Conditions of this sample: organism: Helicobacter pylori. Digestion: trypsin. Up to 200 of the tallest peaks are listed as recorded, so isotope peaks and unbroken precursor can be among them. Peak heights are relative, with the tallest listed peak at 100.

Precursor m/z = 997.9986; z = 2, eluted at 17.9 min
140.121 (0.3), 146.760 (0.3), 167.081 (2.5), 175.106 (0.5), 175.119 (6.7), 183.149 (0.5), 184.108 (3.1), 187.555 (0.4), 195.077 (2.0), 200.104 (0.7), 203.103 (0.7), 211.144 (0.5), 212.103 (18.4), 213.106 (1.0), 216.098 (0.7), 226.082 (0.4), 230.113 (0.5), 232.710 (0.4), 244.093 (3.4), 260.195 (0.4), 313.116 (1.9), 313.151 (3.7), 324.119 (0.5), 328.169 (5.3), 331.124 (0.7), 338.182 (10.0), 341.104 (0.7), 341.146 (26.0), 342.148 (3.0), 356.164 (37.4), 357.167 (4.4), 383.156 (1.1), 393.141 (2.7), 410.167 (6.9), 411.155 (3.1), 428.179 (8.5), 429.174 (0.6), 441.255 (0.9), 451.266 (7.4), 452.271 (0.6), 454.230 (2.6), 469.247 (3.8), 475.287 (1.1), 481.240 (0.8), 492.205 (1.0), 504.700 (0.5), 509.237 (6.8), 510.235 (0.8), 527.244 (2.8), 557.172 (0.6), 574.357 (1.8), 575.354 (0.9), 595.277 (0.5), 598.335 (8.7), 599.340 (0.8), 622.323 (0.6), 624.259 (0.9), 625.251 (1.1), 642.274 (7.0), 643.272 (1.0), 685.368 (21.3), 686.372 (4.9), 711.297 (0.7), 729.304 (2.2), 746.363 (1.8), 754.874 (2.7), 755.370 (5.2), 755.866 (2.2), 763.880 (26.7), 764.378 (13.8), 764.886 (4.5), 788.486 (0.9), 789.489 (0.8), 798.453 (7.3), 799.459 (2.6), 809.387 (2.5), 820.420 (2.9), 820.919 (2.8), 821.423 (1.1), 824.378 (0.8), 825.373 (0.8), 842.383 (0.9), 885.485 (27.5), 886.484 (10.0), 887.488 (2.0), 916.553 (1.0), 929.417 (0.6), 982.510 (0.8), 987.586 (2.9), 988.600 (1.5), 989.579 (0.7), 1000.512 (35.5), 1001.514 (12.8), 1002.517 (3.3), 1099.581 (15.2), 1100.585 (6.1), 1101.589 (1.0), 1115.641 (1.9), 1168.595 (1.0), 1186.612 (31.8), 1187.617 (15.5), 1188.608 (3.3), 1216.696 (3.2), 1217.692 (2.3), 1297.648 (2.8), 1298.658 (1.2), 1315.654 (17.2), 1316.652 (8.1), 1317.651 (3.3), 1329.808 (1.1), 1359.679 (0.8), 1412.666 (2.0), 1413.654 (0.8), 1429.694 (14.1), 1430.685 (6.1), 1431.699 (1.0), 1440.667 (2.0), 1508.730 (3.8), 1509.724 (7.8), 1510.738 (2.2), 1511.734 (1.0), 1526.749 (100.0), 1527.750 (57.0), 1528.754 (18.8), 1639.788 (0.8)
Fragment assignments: {"175.119": "y1", "338.182": "y2", "451.266": "y3", "598.335": "y4", "685.368": "y5", "798.453": "y6", "885.485": "y7", "1000.512": "y8", "1099.581": "y9", "1186.612": "y10", "1315.654": "y11", "1429.694": "y12", "1526.749": "y13", "763.880": "y13++", "820.420": "y14++", "356.164": "b3", "469.247": "b4", "809.387": "b7", "1168.595": "y10-H2O", "1297.648": "y11-H2O", "1412.666": "y12-NH3", "1508.730": "y13-H2O", "1509.724": "y13-NH3", "754.874": "y13-H2O++", "755.370": "y13-NH3++", "328.169": "a3", "441.255": "a4", "183.149": "internal LP-CO", "184.108": "internal PN-CO", "211.144": "internal LP", "212.103": "internal PN", "216.098": "internal NE-CO", "226.082": "internal NE-H2O", "244.093": "internal NE", "313.116": "internal NES-H2O", "331.124": "internal NES", "341.146": "internal PNE", "428.179": "internal PNES", "454.230": "internal LPNE", "527.244": "internal PNESV", "642.274": "internal PNESVD", "213.106": "internal PN iso1", "342.148": "internal PNE iso1", "357.167": "b3 iso1", "452.271": "y3 iso1", "599.340": "y4 iso1", "643.272": "internal PNESVD iso1", "686.372": "y5 iso1", "755.866": "y13-NH3++ iso1", "764.378": "y13++ iso1", "764.886": "y13++ iso2", "799.459": "y6 iso1", "820.919": "y14++ iso1", "821.423": "y14++ iso2", "886.484": "y7 iso1", "887.488": "y7 iso2", "1001.514": "y8 iso1", "1002.517": "y8 iso2", "1100.585": "y9 iso1", "1101.589": "y9 iso2", "1187.617": "y10 iso1", "1298.658": "y11-H2O iso1", "1316.652": "y11 iso1", "1317.651": "y11 iso2", "1510.738": "y13-NH3 iso1", "1511.734": "y13-NH3 iso2", "1527.750": "y13 iso1", "1528.754": "y13 iso2"}
Leading candidate: C[Pyro-carbamidomethyl]VLLPNESVDSLSFLYR
Reliability: 70%